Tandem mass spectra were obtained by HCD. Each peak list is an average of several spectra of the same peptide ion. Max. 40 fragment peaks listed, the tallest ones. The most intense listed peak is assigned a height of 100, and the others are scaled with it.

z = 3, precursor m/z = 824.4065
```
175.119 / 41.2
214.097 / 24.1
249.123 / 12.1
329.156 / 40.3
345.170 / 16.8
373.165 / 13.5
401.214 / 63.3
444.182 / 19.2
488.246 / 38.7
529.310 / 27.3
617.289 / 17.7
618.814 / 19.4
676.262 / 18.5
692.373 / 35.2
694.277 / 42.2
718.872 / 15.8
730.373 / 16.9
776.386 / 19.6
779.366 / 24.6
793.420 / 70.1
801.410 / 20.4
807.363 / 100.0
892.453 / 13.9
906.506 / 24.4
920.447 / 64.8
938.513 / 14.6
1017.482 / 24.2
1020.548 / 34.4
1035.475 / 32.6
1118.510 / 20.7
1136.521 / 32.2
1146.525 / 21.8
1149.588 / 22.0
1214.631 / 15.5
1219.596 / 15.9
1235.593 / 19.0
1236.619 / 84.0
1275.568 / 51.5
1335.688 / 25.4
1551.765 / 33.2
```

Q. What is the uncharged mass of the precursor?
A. 2470.198 Da; that is (m/z − 1.00728) times 3.

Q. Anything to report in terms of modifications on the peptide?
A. Yes, this peptide has deamidation on N3 and deamidation on N9.

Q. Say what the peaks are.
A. 175.119 (y1 +R), 401.214 (y3 +PE), 529.310 (y4 +K), 692.373 (y5 +Y), 793.420 (y6 +T), 906.506 (y7 +L), 1020.548 (y8 +N), 1149.588 (y9 +E), 1236.619 (y10 +S), 618.814 (y10²⁺), 1335.688 (y11 +V), 718.872 (y12²⁺ +T), 1551.765 (y13 +N[+0.9840]), 776.386 (y13²⁺), 329.156 (b3 +RGN[+0.9840]), 444.182 (b4 +D), 694.277 (b6 +YS), 807.363 (b7 +I), 920.447 (b8 +L), 1035.475 (b9 +N[+0.9840]), 1136.521 (b10 +T), 1235.593 (b11 +V), 1219.596 (y10-NH3), 676.262 (b6-H2O), 1118.510 (b10-H2O), 779.366 (a7), 892.453 (a8)

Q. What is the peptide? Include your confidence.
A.
* RGN[+0.9840]DYSILN[+0.9840]TVSENLTYKPER, very high

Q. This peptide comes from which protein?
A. Argininosuccinate synthase (argG, P0A6E4), residues 366 to 386.

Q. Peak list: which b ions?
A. b3, b4, b6, b7, b8, b9, b10 and b11.

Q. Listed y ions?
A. y1, y3, y4, y5, y6, y7, y8, y9, y10, y11, y12 and y13.

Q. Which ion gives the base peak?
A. The ion at m/z 807.363 is b7, corresponding to the first 7 residues (RGNDYSI), charge 1+.